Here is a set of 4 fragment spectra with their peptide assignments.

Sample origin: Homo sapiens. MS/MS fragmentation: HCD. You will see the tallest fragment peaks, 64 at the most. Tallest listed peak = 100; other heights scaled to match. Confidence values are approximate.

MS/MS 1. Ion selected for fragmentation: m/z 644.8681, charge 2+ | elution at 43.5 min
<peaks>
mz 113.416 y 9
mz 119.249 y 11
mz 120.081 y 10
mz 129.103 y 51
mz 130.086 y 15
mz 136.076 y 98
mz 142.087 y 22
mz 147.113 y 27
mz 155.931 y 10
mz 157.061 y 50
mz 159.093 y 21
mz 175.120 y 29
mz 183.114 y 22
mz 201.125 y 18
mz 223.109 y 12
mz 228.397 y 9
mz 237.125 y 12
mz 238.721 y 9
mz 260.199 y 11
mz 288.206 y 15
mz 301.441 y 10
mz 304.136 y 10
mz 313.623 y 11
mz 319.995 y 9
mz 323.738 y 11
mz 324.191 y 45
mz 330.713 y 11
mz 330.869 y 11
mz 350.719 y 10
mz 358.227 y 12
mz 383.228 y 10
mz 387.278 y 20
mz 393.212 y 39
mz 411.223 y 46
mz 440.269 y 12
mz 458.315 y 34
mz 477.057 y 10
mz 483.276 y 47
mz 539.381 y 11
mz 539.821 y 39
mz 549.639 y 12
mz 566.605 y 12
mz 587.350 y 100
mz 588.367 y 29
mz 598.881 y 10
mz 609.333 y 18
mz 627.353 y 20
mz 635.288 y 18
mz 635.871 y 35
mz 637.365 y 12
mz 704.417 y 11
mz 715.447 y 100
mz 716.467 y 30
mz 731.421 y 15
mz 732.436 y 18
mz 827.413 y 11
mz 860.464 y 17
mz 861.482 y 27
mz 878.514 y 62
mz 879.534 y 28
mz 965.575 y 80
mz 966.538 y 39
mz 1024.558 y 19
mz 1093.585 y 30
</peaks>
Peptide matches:
* [Gln->pyro-Glu]-QVLSYKEAVLR (very high)
Modified residues: cyclisation to pyroglutamate on the N-terminus | Protein match: Cathelicidin antimicrobial peptide (CAMP, P49913) | Residues whose order the peaks leave open: Q1-V2
Fragment matches:
<peaks>
mz 113.416 y 9 label unknown
mz 119.249 y 11 label unknown
mz 120.081 y 10 label unknown
mz 129.103 y 51 label unknown
mz 130.086 y 15 label unknown
mz 136.076 y 98 label imm(Y)
mz 142.087 y 22 label unknown
mz 147.113 y 27 label unknown
mz 155.931 y 10 label unknown
mz 157.061 y 50 label unknown
mz 159.093 y 21 label unknown
mz 175.120 y 29 label y1+
mz 183.114 y 22 label a2+
mz 201.125 y 18 label int(LS)
mz 223.109 y 12 label unknown
mz 228.397 y 9 label unknown
mz 237.125 y 12 label unknown
mz 238.721 y 9 label unknown
mz 260.199 y 11 label unknown
mz 288.206 y 15 label y2+
mz 301.441 y 10 label unknown
mz 304.136 y 10 label unknown
mz 313.623 y 11 label unknown
mz 319.995 y 9 label unknown
mz 323.738 y 11 label unknown
mz 324.191 y 45 label b3+
mz 330.713 y 11 label unknown
mz 330.869 y 11 label unknown
mz 350.719 y 10 label unknown
mz 358.227 y 12 label y6++
mz 383.228 y 10 label a4+
mz 387.278 y 20 label y3+
mz 393.212 y 39 label b4-H2O+
mz 411.223 y 46 label b4+
mz 440.269 y 12 label unknown
mz 458.315 y 34 label y4+
mz 477.057 y 10 label unknown
mz 483.276 y 47 label y8++
mz 539.381 y 11 label unknown
mz 539.821 y 39 label y9++
mz 549.639 y 12 label unknown
mz 566.605 y 12 label unknown
mz 587.350 y 100 label y5+
mz 588.367 y 29 label unknown
mz 598.881 y 10 label unknown
mz 609.333 y 18 label unknown
mz 627.353 y 20 label unknown
mz 635.288 y 18 label unknown
mz 635.871 y 35 label prec-H2O++
mz 637.365 y 12 label unknown
mz 704.417 y 11 label unknown
mz 715.447 y 100 label y6+
mz 716.467 y 30 label unknown
mz 731.421 y 15 label unknown
mz 732.436 y 18 label unknown
mz 827.413 y 11 label unknown
mz 860.464 y 17 label unknown
mz 861.482 y 27 label y7-NH3+
mz 878.514 y 62 label y7+
mz 879.534 y 28 label unknown
mz 965.575 y 80 label unknown
mz 966.538 y 39 label unknown
mz 1024.558 y 19 label unknown
mz 1093.585 y 30 label unknown
</peaks>

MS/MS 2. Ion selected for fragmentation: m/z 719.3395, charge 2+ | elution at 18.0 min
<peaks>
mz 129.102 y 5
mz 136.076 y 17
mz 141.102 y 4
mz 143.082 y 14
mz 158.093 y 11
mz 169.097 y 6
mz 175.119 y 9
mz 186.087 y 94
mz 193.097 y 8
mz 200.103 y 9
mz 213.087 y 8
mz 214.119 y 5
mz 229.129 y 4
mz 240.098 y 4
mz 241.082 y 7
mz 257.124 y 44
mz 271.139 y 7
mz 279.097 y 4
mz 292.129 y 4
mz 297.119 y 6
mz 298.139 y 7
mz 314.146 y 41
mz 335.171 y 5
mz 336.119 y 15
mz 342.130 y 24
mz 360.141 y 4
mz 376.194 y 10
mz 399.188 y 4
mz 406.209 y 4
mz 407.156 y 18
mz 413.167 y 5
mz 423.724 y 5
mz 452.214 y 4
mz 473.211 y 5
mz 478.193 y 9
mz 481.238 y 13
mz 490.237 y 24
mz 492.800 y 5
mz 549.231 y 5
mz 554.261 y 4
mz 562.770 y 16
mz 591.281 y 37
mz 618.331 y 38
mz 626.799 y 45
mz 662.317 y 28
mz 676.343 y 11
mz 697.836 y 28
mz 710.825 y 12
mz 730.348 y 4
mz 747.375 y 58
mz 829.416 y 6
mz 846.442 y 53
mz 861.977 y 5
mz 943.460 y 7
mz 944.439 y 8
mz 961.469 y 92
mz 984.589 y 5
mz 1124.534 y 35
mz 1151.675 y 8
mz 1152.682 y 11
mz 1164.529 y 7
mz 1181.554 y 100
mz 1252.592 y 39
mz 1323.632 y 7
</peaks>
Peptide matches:
* [Carbamyl]-AAAGYDVEKNNSR (very high)
Modified residues: carbamylation on the N-terminus | Residues whose order the peaks leave open: N11-S12
Fragment matches:
<peaks>
mz 129.102 y 5 label unknown
mz 136.076 y 17 label imm(Y)
mz 141.102 y 4 label unknown
mz 143.082 y 14 label int(AA)
mz 158.093 y 11 label a2+
mz 169.097 y 6 label unknown
mz 175.119 y 9 label y1+
mz 186.087 y 94 label b2+
mz 193.097 y 8 label unknown
mz 200.103 y 9 label int(AAG)
mz 213.087 y 8 label unknown
mz 214.119 y 5 label unknown
mz 229.129 y 4 label a3+
mz 240.098 y 4 label unknown
mz 241.082 y 7 label unknown
mz 257.124 y 44 label b3+
mz 271.139 y 7 label unknown
mz 279.097 y 4 label int(YD)
mz 292.129 y 4 label int(AGY)
mz 297.119 y 6 label unknown
mz 298.139 y 7 label unknown
mz 314.146 y 41 label b4+
mz 335.171 y 5 label unknown
mz 336.119 y 15 label int(GYD)
mz 342.130 y 24 label unknown
mz 360.141 y 4 label unknown
mz 376.194 y 10 label y3+
mz 399.188 y 4 label unknown
mz 406.209 y 4 label unknown
mz 407.156 y 18 label int(AGYD)
mz 413.167 y 5 label unknown
mz 423.724 y 5 label y7++
mz 452.214 y 4 label unknown
mz 473.211 y 5 label y4-NH3+
mz 478.193 y 9 label unknown
mz 481.238 y 13 label y8++
mz 490.237 y 24 label y4+
mz 492.800 y 5 label unknown
mz 549.231 y 5 label unknown
mz 554.261 y 4 label y9-NH3++
mz 562.770 y 16 label y9++
mz 591.281 y 37 label y10++
mz 618.331 y 38 label y5+
mz 626.799 y 45 label y11++
mz 662.317 y 28 label y12++
mz 676.343 y 11 label unknown
mz 697.836 y 28 label unknown
mz 710.825 y 12 label prec-NH3++
mz 730.348 y 4 label y6-NH3+
mz 747.375 y 58 label y6+
mz 829.416 y 6 label y7-NH3+
mz 846.442 y 53 label y7+
mz 861.977 y 5 label unknown
mz 943.460 y 7 label y8-H2O+
mz 944.439 y 8 label y8-NH3+
mz 961.469 y 92 label y8+
mz 984.589 y 5 label unknown
mz 1124.534 y 35 label y9+
mz 1151.675 y 8 label unknown
mz 1152.682 y 11 label unknown
mz 1164.529 y 7 label y10-NH3+
mz 1181.554 y 100 label y10+
mz 1252.592 y 39 label y11+
mz 1323.632 y 7 label y12+
</peaks>

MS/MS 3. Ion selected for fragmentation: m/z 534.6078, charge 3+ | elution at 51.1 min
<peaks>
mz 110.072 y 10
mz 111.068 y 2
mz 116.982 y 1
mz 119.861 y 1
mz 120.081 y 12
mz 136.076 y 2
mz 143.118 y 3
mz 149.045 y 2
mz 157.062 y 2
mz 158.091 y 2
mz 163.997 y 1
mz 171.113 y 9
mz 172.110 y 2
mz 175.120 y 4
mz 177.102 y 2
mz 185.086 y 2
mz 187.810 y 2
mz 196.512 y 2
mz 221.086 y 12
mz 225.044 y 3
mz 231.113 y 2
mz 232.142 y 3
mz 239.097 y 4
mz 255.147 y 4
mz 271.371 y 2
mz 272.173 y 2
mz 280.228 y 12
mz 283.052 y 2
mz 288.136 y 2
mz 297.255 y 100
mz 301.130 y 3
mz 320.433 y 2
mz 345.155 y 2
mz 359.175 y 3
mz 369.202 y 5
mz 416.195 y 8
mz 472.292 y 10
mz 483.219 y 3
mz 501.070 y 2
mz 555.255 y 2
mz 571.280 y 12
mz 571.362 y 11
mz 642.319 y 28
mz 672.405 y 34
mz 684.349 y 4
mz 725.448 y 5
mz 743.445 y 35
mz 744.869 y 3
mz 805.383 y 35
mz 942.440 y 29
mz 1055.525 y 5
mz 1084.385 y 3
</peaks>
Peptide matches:
* IGGFTALHYAAMHGR (very high)
Modified residues: none | Protein match: Ankyrin repeat and SOCS box protein 7 (ASB7, Q9H672) | Residues whose order the peaks leave open: G3-A6, A11-M12
Fragment matches:
<peaks>
mz 110.072 y 10 label imm(H)
mz 111.068 y 2 label unknown
mz 116.982 y 1 label unknown
mz 119.861 y 1 label unknown
mz 120.081 y 12 label imm(F)
mz 136.076 y 2 label imm(Y)
mz 143.118 y 3 label a2+
mz 149.045 y 2 label unknown
mz 157.062 y 2 label unknown
mz 158.091 y 2 label y1-NH3+
mz 163.997 y 1 label unknown
mz 171.113 y 9 label b2+
mz 172.110 y 2 label unknown
mz 175.120 y 4 label y1+
mz 177.102 y 2 label unknown
mz 185.086 y 2 label unknown
mz 187.810 y 2 label unknown
mz 196.512 y 2 label unknown
mz 221.086 y 12 label unknown
mz 225.044 y 3 label unknown
mz 231.113 y 2 label unknown
mz 232.142 y 3 label y2+
mz 239.097 y 4 label unknown
mz 255.147 y 4 label unknown
mz 271.371 y 2 label unknown
mz 272.173 y 2 label unknown
mz 280.228 y 12 label unknown
mz 283.052 y 2 label unknown
mz 288.136 y 2 label unknown
mz 297.255 y 100 label unknown
mz 301.130 y 3 label unknown
mz 320.433 y 2 label unknown
mz 345.155 y 2 label unknown
mz 359.175 y 3 label unknown
mz 369.202 y 5 label y3+
mz 416.195 y 8 label unknown
mz 472.292 y 10 label unknown
mz 483.219 y 3 label y4-NH3+
mz 501.070 y 2 label unknown
mz 555.255 y 2 label unknown
mz 571.280 y 12 label y5+
mz 571.362 y 11 label unknown
mz 642.319 y 28 label y6+
mz 672.405 y 34 label unknown
mz 684.349 y 4 label unknown
mz 725.448 y 5 label unknown
mz 743.445 y 35 label unknown
mz 744.869 y 3 label y14++
mz 805.383 y 35 label y7+
mz 942.440 y 29 label y8+
mz 1055.525 y 5 label y9+
mz 1084.385 y 3 label unknown
</peaks>

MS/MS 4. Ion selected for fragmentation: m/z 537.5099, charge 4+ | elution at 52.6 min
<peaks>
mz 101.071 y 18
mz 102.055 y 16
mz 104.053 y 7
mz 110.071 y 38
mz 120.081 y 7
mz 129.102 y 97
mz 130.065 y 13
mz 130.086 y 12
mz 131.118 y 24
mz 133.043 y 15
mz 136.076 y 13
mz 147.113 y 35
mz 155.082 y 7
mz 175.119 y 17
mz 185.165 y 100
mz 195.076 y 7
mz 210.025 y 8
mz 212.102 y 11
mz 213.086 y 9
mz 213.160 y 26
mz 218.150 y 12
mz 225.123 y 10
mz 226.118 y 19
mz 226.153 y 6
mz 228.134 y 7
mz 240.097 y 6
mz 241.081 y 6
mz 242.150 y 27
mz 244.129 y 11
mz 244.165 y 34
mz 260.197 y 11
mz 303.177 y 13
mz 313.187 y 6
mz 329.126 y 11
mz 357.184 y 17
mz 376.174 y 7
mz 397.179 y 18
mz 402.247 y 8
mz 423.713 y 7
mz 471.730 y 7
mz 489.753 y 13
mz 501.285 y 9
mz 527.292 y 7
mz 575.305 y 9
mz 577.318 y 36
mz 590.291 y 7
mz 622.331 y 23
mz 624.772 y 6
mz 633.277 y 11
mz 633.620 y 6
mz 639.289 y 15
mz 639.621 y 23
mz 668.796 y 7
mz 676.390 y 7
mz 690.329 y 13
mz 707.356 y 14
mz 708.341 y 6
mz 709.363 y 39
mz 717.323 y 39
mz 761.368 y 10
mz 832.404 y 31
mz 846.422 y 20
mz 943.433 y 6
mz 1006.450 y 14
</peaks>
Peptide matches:
* LVQEDKPAC[Carbamidomethyl]VC[Carbamidomethyl]HSGYVGAR as its M+1 isotope (high)
Modified residues: carbamidomethylation on C9 and carbamidomethylation on C11 | Protein match: Protransforming growth factor alpha (TGFA, P01135) | Residues whose order the peaks leave open: L1-V2, Q3-K6, C9-V10, G14-Y15, G17-A18
Fragment matches:
<peaks>
mz 101.071 y 18 label imm(Q)
mz 102.055 y 16 label imm(E)
mz 104.053 y 7 label unknown
mz 110.071 y 38 label imm(H)
mz 120.081 y 7 label unknown
mz 129.102 y 97 label unknown
mz 130.065 y 13 label unknown
mz 130.086 y 12 label unknown
mz 131.118 y 24 label unknown
mz 133.043 y 15 label imm(C(cam))
mz 136.076 y 13 label imm(Y)
mz 147.113 y 35 label unknown
mz 155.082 y 7 label unknown
mz 175.119 y 17 label y1+
mz 185.165 y 100 label a2+
mz 195.076 y 7 label unknown
mz 210.025 y 8 label unknown
mz 212.102 y 11 label unknown
mz 213.086 y 9 label unknown
mz 213.160 y 26 label b2+
mz 218.150 y 12 label unknown
mz 225.123 y 10 label unknown
mz 226.118 y 19 label unknown
mz 226.153 y 6 label unknown
mz 228.134 y 7 label int(VGA)
mz 240.097 y 6 label unknown
mz 241.081 y 6 label unknown
mz 242.150 y 27 label unknown
mz 244.129 y 11 label unknown
mz 244.165 y 34 label unknown
mz 260.197 y 11 label unknown
mz 303.177 y 13 label y3+
mz 313.187 y 6 label unknown
mz 329.126 y 11 label int(PAC[Carbamidomethyl])
mz 357.184 y 17 label unknown
mz 376.174 y 7 label unknown
mz 397.179 y 18 label unknown
mz 402.247 y 8 label y4+
mz 423.713 y 7 label y8++
mz 471.730 y 7 label unknown
mz 489.753 y 13 label unknown
mz 501.285 y 9 label unknown
mz 527.292 y 7 label unknown
mz 575.305 y 9 label unknown
mz 577.318 y 36 label unknown
mz 590.291 y 7 label unknown
mz 622.331 y 23 label y6+
mz 624.772 y 6 label unknown
mz 633.277 y 11 label y11++
mz 633.620 y 6 label unknown
mz 639.289 y 15 label unknown
mz 639.621 y 23 label unknown
mz 668.796 y 7 label y12++
mz 676.390 y 7 label unknown
mz 690.329 y 13 label unknown
mz 707.356 y 14 label unknown
mz 708.341 y 6 label unknown
mz 709.363 y 39 label y7+
mz 717.323 y 39 label y13++
mz 761.368 y 10 label unknown
mz 832.404 y 31 label unknown
mz 846.422 y 20 label y8+
mz 943.433 y 6 label unknown
mz 1006.450 y 14 label y9+
</peaks>